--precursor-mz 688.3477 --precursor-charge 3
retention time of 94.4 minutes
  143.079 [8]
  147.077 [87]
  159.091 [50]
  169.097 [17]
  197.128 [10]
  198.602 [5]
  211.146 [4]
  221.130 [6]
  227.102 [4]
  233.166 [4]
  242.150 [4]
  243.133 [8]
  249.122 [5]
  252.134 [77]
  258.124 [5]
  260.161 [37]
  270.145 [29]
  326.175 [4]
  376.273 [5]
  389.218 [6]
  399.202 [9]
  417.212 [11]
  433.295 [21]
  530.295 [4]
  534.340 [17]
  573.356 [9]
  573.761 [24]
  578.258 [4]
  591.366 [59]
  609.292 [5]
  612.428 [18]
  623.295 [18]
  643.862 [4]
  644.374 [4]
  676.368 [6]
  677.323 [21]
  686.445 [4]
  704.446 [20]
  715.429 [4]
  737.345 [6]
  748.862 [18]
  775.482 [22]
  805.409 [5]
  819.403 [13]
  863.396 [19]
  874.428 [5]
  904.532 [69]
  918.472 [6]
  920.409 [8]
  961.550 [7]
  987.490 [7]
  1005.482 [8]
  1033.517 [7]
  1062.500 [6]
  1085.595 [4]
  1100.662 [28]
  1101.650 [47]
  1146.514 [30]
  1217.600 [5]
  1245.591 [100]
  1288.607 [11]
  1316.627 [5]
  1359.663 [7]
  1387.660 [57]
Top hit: AAPDN[Deamidated]LHVWGPEVPATFLQ - 80%
Ion assignments: 147.077 -> y1; 260.161 -> y2; 676.368 -> y6; 143.079 -> b2; 819.403 -> b8; 1005.482 -> b9; 1062.500 -> b10; 1288.607 -> b12; 1387.660 -> b13; 242.150 -> y2-H2O; 243.133 -> y2-NH3; 389.218 -> y3-H2O; 987.490 -> y18-H2O++; 252.134 -> internal PAT-H2O; 270.145 -> internal PAT; 417.212 -> internal PATF; 530.295 -> internal PATFL; 578.258 -> internal PDN[Deamidated]LH; 677.323 -> internal PDN[Deamidated]LHV; 159.091 -> imm(W)

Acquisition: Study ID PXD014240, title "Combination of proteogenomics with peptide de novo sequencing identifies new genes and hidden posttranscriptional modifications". The sample material stems from Sordaria macrospora. Sample conditions: strain: R19027 (wild type); genotype: wild type; genome: PRJNA391581; material: mycelium; time: 7 days; medium: BMM liquid medium; method: trypsin digestion, pH 8. Proteins were digested with trypsin.